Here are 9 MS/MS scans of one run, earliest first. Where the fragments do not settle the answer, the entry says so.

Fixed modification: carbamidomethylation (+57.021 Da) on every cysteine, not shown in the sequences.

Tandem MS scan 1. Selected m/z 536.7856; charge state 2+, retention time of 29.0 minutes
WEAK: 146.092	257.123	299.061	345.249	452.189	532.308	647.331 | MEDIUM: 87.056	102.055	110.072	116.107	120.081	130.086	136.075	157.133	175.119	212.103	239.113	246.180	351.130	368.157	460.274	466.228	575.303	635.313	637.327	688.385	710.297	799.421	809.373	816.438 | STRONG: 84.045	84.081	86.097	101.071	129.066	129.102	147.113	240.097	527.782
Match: QQQLN(deam)DVVK
Match confidence: 0.99
Also possible: none found
Calculated monoisotopic mass: 1071.5560 Da; Matched intensity: 69%; Order not fixed by the main ion series: none
Peaks accounted for:
84.045	immonium Q-NH3
84.081	immonium K-NH3
86.097	immonium L/I
101.071	a1
129.102	y1-H2O
130.086	y1-NH3
147.113	y1
239.113	b2-H2O
240.097	b2-NH3
246.180	y2
257.123	b2
345.249	y3
368.157	b3-NH3
460.274	y4
527.782	precursor-H2O^2+
575.303	y5
688.385	y6
799.421	y7-NH3
809.373	b7-H2O
816.438	y7

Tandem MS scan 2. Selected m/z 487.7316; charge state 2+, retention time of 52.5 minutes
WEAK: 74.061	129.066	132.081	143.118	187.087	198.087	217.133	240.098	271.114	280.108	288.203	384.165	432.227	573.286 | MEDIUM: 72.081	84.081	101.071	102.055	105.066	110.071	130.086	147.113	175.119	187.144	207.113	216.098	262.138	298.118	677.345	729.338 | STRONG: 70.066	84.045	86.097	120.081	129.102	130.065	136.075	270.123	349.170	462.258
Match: (pyro)-QWSQLSDK
Match confidence: 0.99
Also possible: none found
Calculated monoisotopic mass: 973.4505 Da; Matched intensity: 54%; Order not fixed by the main ion series: Q1-W2, S3-Q4
Peaks accounted for:
84.045	a1
84.081	immonium K-NH3
86.097	immonium L/I
101.071	immonium Q
129.102	y1-H2O
130.086	y1-NH3
147.113	y1
198.087	int. SQ-H2O
216.098	int. SQ
262.138	y2
270.123	a2
280.108	b2-H2O
298.118	b2
349.170	y3
462.258	y4
573.286	y5-NH3
677.345	y6

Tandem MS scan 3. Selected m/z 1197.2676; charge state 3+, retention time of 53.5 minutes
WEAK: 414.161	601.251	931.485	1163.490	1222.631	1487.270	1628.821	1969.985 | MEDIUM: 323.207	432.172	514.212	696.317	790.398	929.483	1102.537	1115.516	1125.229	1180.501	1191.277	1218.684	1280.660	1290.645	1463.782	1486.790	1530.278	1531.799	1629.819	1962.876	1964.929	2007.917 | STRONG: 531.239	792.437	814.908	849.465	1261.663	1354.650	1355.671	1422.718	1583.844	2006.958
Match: TDTNVSKPSFAAESVGQSAEPPKPSVEPALQQHR
Match confidence: 0.60
Also possible: none found
Peaks accounted for:
323.207	int. PPK
414.161	b4-H2O
432.172	b4
514.212	b5-NH3
531.239	b5
601.251	b6-NH3
792.437	y14^2+
849.465	y7
1191.277	precursor-H2O^3+
1261.663	y11
1422.718	y27^2+
1486.790	y13
1530.278	y29^2+
1583.844	y14
2006.958	b20

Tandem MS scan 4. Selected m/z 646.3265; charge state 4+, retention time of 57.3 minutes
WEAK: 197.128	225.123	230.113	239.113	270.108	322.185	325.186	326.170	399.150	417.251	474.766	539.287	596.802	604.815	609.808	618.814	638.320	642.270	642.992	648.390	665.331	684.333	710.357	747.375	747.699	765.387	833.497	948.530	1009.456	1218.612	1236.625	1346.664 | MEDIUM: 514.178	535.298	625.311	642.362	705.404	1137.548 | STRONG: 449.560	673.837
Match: (pyro)-QLTQTTHTDKVPGDEDKGINVFR
Match confidence: 0.99
Also possible: none found
Calculated monoisotopic mass: 2581.2772 Da; Matched intensity: 85%; Order not fixed by the main ion series: Q1-L2, H7-D9, G18-I19, N20-V21, F22-R23
Peaks accounted for:
197.128	a2
225.123	b2
230.113	int. TQ
239.113	int. TH
270.108	int. PGD
322.185	y2
326.170	b3
399.150	int. PGDE
417.251	y7^2+
449.560	y12^3+
474.766	y8^2+
514.178	int. PGDED
535.298	y4
539.287	y9^2+
596.802	y10^2+
609.808	b11-H2O^2+
618.814	b11^2+
625.311	y11^2+
642.270	int. PGDEDK
642.992	y17^3+
673.837	y12^2+
705.404	y6
710.357	y19^3+
833.497	y7
948.530	y8
1009.456	b9
1137.548	b10
1218.612	b11-H2O
1236.625	b11
1346.664	y12

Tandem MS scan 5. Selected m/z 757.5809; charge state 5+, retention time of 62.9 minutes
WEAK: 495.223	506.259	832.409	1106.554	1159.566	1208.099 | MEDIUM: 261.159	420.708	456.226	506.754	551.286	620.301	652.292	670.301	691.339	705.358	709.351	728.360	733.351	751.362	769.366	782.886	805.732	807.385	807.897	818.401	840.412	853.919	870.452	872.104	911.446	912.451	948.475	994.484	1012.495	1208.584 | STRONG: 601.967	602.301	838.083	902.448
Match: IFPPETSASVAATPPPSTASAPAAVNSSASADKPLSNM(ox)K
Match confidence: 0.90
Also possible: none found
Calculated monoisotopic mass: 3782.8673 Da; Matched intensity: 60%; Order not fixed by the main ion series: I1-F2, P3-T13, P16-A21, N26-A29, S30-A31, D32-K33, P34-L35, S36-K39
Peaks accounted for:
261.159	b2
495.223	y4
551.286	int. PPPSTA
601.967	y18^3+
602.301	y18^3+ isotope
705.358	y6
733.351	y14^2+
782.886	y15^2+
805.732	y25^3+
818.401	y16^2+
838.083	y26^3+
853.919	y17^2+
870.452	y18-CH4SO^2+
902.448	y18^2+
912.451	b9-H2O
948.475	y8
1106.554	y10
1159.566	y24^2+
1208.099	y25^2+

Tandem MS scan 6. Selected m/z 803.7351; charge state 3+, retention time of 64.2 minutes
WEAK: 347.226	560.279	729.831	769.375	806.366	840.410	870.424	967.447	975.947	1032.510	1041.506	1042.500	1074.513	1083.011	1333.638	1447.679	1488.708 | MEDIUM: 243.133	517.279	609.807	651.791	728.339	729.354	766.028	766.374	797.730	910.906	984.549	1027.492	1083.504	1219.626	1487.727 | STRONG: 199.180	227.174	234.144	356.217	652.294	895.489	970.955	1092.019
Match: LIELSDKYNN(deam)GEHGQYSLLSK
Match confidence: 0.90
Also possible: none found
Calculated monoisotopic mass: 2408.1860 Da; Matched intensity: 60%; Order not fixed by the main ion series: S5-Y8, G11-H13, G14-L18, S20-K21
Peaks accounted for:
199.180	a2
227.174	b2
234.144	y2
243.133	int. IE
347.226	y3
356.217	b3
609.807	y11^2+
797.730	precursor-H2O^3+
895.489	y8
970.955	y17^2+
1027.492	y18^2+
1083.011	y19-H2O^2+
1083.504	y19-NH3^2+
1092.019	y19^2+
1333.638	y12
1447.679	y13

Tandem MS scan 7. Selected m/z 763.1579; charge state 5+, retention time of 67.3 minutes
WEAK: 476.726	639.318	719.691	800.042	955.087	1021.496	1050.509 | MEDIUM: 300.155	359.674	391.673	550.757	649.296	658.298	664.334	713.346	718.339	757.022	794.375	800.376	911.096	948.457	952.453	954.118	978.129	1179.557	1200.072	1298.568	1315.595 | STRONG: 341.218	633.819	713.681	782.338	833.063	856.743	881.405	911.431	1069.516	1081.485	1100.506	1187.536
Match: VKDEYM(ox)VAEYAVEMPHSSVGGSHLEDASGEIHPPK
Match confidence: 0.90
Also possible: none found
Calculated monoisotopic mass: 3810.7505 Da; Matched intensity: 63%; Order not fixed by the main ion series: V1-M6, P15-L24, E25-H32, P33-K35
Peaks accounted for:
300.155	int. VAE
341.218	y3
391.673	b6^2+
476.726	b8^2+
649.296	b11-H2O^2+
658.298	b11^2+
713.346	y21^3+
713.681	y21^3+ isotope
718.339	b6-CH4SO
757.022	y22^3+
782.338	b6
800.042	y23^3+
800.376	y23^3+ isotope
833.063	y24^3+
856.743	y25^3+
881.405	b7
911.096	y26^3+
911.431	y26^3+ isotope
954.118	y27^3+
1069.516	y21^2+
1081.485	b9
1179.557	y11
1298.568	b11-NH3
1315.595	b11

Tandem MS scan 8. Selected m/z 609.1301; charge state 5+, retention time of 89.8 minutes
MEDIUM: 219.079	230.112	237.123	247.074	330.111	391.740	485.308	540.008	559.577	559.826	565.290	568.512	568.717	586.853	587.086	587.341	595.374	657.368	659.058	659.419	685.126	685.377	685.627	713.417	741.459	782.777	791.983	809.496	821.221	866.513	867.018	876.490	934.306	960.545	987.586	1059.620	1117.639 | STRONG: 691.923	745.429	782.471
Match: ADTQTYQPYNKDWIKEKIYVLLRR
Match confidence: 0.60
Also possible: none found
Peaks accounted for:
586.853	y9-NH3^2+
595.374	y9^2+
659.419	y10^2+
745.429	y17^3+
866.513	y13^2+
867.018	y13^2+ isotope
987.586	y15^2+
1117.639	y17^2+

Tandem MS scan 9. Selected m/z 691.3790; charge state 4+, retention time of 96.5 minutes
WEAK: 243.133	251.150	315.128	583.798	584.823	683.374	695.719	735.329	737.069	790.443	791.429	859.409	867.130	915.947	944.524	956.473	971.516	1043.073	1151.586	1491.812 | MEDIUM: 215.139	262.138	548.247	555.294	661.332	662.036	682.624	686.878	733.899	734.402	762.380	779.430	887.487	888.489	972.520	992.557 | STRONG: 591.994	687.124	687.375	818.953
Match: QGELHLTPLHGILQLRPSFSYLDK
Match confidence: 0.90
Also possible: none found
Calculated monoisotopic mass: 2761.4915 Da; Matched intensity: 80%; Order not fixed by the main ion series: Q1-E3, L4-L6, P8-L9, L13-R16, S18-L22, D23-K24
Peaks accounted for:
215.139	int. LT
243.133	int. EL
251.150	int. LH
262.138	y2
315.128	b3
548.247	b5-NH3
555.294	b10-NH3^2+
583.798	b11-NH3^2+
591.994	y15^3+
661.332	b6-NH3
662.036	y17^3+
686.878	precursor-H2O^4+
687.124	precursor-NH3^4+
687.375	precursor-NH3^4+ isotope
695.719	y18^3+
733.899	y12^2+
734.402	y12^2+ isotope
762.380	b7-NH3
790.443	y13^2+
818.953	y14^2+
859.409	y7
887.487	y15^2+
956.473	y8
972.520	b9-NH3
992.557	y17^2+
1043.073	y18^2+

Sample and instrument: Organism(s): Homo sapiens. The protease used was trypsin. The peptide ions were fragmented by HCD.